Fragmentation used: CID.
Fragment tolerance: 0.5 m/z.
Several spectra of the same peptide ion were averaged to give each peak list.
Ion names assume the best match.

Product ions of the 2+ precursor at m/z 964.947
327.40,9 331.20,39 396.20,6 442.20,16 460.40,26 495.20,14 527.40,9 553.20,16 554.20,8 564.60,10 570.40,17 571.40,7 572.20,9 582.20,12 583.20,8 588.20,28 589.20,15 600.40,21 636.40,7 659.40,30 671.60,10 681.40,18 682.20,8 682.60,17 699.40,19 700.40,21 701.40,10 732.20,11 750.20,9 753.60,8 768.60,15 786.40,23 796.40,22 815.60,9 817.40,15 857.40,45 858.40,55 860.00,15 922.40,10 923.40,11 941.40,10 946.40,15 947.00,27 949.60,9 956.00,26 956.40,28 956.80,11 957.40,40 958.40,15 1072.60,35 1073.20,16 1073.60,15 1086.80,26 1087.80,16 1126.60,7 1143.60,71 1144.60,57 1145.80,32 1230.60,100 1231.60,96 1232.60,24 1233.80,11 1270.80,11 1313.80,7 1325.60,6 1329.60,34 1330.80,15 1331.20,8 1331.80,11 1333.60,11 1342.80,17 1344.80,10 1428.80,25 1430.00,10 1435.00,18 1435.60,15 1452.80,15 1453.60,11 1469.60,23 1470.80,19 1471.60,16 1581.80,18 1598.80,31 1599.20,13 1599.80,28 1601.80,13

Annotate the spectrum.
331.20 y3 +PSK, 460.40 y4 +E, 588.20 y5 +Q, 659.40 y6 +A, 857.40 y8 +PT, 1143.60 y11 +GND, 1230.60 y12 +S, 1329.60 y13 +V, 1428.80 y14 +V, 796.40 y15++ +Y, 600.40 b5, 699.40 b6 +V, 786.40 b7 +S, 957.40 b9 +GN, 1072.60 b10 +D, 1469.60 b14, 1598.80 b15 +E, 442.20 y4-H2O, 570.40 y5-H2O, 1126.60 y11-NH3, 582.20 b5-H2O, 681.40 b6-H2O, 1581.80 b15-NH3, 1313.80 a13, 572.20 a5 or y11++, 956.00 precursor-H2O++, 958.40 b9 13C, 1144.60 y11 13C, 1231.60 y12 13C, 1430.00 y14 13C

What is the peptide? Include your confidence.
SSYYVVSGNDPTAQEPSK 0.99

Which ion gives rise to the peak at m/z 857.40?
Identity of m/z 857.40: y8 - the last 8 residues (PTAQEPSK), charge 1+.